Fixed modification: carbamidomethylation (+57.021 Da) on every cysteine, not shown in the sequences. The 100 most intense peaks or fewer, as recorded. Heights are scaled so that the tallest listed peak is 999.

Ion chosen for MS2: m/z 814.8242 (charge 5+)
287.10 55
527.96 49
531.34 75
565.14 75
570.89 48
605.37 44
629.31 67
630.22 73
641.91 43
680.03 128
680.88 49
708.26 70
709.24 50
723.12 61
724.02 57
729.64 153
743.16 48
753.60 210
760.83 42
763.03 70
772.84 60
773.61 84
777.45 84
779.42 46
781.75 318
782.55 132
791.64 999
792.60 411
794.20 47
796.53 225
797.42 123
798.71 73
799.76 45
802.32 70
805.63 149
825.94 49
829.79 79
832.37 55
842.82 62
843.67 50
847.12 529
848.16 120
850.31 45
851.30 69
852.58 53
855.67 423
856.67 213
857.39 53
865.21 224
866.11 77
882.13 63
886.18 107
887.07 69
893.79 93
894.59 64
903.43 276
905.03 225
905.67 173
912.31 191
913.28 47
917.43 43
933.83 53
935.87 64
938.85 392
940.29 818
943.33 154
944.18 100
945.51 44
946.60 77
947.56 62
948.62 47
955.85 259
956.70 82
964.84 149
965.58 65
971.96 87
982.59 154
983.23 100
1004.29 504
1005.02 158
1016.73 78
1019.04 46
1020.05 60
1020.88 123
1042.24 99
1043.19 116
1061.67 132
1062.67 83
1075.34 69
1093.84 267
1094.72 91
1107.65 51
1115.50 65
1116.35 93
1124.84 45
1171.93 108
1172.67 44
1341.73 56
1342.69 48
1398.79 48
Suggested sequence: GSAVFSVAKVDPVTGEIAGVFESIQPSDTDLGAKPPKDIK
Confidence: 0.99
Modified residues: none
Elemental formula: C182H293N45O60
Error: -10.1 ppm
Explained intensity: 40%
Backbone bonds with an ion: 13 of 39
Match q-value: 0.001
Observed mass: 4069.085 Da
Peak labels: b14(2+) = 680.03; y20(3+) = 729.64; y22(3+) = 781.75; y15(2+) = 791.64; y16(2+) = 855.67; b18(2+) = 865.21; y25(3+) = 886.18; b19(2+) = 893.79; y26(3+) = 905.03; y17(2+) = 912.31; y27(3+) = 938.85; b20(2+) = 943.33; b10 = 946.60; y18(2+) = 955.85; y29(3+) = 1004.29; b21(2+) = 1016.73; y30(3+) = 1042.24; b11 = 1061.67; b11 isotope = 1062.67; y20(2+) = 1093.84; y22(2+) = 1171.93; b14-NH3 = 1341.73; b14-NH3 isotope = 1342.69

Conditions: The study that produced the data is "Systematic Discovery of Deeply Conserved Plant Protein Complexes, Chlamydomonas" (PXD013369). The specimen is from Chlamydomonas reinhardtii. Co-fractionation mass spectrometry (CF-MS) of Chlamydomonas reinhardtii native protein extracts, used to find conserved plant protein complexes. Whole-organism extract of strain UTEX 90 was separated by size exclusion and by ion exchange chromatography. An attempted nuclear extract of the cell-wall-less strain UTEX 2337 was separated by size exclusion. Each fraction was analysed by LC-MS/MS. For digestion, trypsin was used. Fragment tolerance: 0.5 m/z.